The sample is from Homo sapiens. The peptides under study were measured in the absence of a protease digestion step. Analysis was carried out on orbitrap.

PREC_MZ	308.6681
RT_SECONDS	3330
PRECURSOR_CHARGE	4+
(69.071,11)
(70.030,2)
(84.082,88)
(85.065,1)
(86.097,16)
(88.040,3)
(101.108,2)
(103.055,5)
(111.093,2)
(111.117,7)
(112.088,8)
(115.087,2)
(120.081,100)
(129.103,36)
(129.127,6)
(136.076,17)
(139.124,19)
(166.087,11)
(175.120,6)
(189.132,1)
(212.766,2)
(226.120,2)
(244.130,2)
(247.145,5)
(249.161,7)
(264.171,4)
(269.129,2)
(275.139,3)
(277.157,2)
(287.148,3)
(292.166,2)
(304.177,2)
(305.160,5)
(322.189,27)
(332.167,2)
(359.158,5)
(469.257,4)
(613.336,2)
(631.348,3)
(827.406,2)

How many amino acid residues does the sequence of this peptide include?
Length: 9 residues.

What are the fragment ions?
imm. K-NH3 = 84.082 | imm. L/I = 86.097 | imm. D = 88.040 | a1+ = 101.108 | imm. R-NH3 = 112.088 | imm. F = 120.081 | imm. Y = 136.076 | y1+ = 166.087 | int(KD) = 244.130 | int(YI-CO) = 249.161 | a2+ = 264.171 | b2-NH3+ = 275.139 | int(YI) = 277.157 | b2+ = 292.166 | y2-H2O+ = 304.177 | y2-NH3+ = 305.160 | y2+ = 322.189 | int(KDD) = 359.158 | y3+ = 469.257 | b5-NH3+ = 631.348 | y6+ = 827.406

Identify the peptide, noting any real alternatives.
KYIKDDFRF, confident

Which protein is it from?
Serine/threonine-protein kinase RIO3 (RIOK3, O14730), residues 304 to 312.

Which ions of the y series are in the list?
y1, y2, y3 and y6.